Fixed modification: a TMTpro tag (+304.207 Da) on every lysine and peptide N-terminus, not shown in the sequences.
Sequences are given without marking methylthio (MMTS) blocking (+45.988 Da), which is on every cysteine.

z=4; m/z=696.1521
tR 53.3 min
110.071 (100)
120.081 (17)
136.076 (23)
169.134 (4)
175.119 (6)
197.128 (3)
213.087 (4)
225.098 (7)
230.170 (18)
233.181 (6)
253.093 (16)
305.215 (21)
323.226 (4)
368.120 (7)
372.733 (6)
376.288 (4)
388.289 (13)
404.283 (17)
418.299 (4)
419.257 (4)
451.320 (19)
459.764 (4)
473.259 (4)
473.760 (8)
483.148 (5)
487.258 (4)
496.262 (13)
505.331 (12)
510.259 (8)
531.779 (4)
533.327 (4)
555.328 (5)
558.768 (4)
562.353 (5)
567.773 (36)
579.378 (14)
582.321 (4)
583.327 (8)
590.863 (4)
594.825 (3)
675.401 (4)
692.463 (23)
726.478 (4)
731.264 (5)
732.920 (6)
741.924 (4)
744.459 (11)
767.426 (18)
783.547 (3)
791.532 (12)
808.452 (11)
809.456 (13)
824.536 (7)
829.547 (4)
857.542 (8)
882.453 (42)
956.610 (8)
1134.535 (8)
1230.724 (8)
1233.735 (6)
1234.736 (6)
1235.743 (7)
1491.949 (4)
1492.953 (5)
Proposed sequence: VTFDDHDPVDKIVLQK
Reliability: 0.99
Close rivals: none close
Molecular formula: C108[13C]21H208N24[15N]6O36
Explained intensity: 65%
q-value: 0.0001
From protein: Heterogeneous nuclear ribonucleoproteins A2/B1 (HNRNPA2B1, P22626)
Observed mass: 2780.579 Da
Specificity: one end was not made by the enzyme
Order not fixed by the main ion series: F3-D4, P8-V9, D10-I12
Assignments:
110.071 imm(H)
120.081 imm(F)
169.134 int. PV-CO
197.128 int. PV
213.087 int. DP
225.098 int. DH-CO
253.093 int. DH
305.215 tag ion
368.120 int. DDH
376.288 a1
404.283 b1
451.320 y1
483.148 int. DDHD
505.331 b2
510.259 b6^2
558.768 b7-H2O^2
562.353 y2-NH3
567.773 b7^2
579.378 y2
692.463 y3
726.478 y7^2
744.459 int. PVDK
767.426 b4
791.532 y4
824.536 y9^2
857.542 int. PVDKI
882.453 b5
956.610 int. PVDKIV
1134.535 b7

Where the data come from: The sample comes from Homo sapiens. The sample: strain: LNCaP; material: nuclear lysate. For digestion, trypsin was used. Instrument and fragmentation method: Orbitrap Exploris 480, HCD.